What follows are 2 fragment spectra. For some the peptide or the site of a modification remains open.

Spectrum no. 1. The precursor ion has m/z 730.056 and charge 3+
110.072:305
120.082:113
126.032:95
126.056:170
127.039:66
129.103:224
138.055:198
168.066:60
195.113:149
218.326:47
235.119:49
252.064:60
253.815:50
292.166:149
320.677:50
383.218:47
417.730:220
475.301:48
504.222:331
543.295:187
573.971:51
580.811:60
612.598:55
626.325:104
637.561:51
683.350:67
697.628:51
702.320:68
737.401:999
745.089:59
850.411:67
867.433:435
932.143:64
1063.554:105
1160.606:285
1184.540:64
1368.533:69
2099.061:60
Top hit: PPPPPPPGPPPPPVPSGPPGNNK (90%)
Mods: none | Bonds covered: 8 of 22 | Measured neutral mass: 2187.146 Da | Stretches of unproven order: P4-G8, P13-V14, P15-S16, P18-K23
Assignments:
129.103 y1-H2O
195.113 b2
292.166 b3
543.295 int(PPPPPG)
580.811 y12 2+
626.325 y6
683.350 y7
737.401 b8
850.411 y9-NH3
867.433 y9
1063.554 y11
1160.606 y12

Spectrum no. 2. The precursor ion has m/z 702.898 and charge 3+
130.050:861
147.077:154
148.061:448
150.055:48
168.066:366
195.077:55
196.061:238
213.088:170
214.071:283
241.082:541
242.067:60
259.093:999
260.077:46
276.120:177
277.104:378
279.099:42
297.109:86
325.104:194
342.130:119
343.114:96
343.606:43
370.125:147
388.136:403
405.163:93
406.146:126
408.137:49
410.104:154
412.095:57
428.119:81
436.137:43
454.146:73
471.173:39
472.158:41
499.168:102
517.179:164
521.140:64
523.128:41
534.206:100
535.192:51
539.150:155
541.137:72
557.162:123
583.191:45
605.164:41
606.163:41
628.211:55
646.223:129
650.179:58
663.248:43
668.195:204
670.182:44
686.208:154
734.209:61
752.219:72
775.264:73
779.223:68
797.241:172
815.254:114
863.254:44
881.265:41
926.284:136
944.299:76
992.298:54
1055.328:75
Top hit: EEEEEEEEDDEET[Phospho]EEK (45%); alternatively something unlisted (55%)
Measured neutral mass: 2105.672 Da
Assignments:
241.082 b2-H2O
259.093 b2
370.125 b3-H2O
388.136 b3
499.168 b4-H2O
517.179 b4
628.211 b5-H2O
646.223 b5
775.264 b6

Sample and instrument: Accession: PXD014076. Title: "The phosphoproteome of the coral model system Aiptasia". Material from Exaiptasia diaphana was analysed. Urea lysis, FASP trypsin/Lys-C digestion, high pH reversed-phase fractionation, TiO2 phosphopeptide enrichment, nanoLC on C18 with Q Exactive HF (DDA) or Orbitrap Fusion Lumos (DIA). Proteins were proteolysed with trypsin. Multiply charged fragments may be listed at their singly charged m/z, since the data were charge-deconvoluted.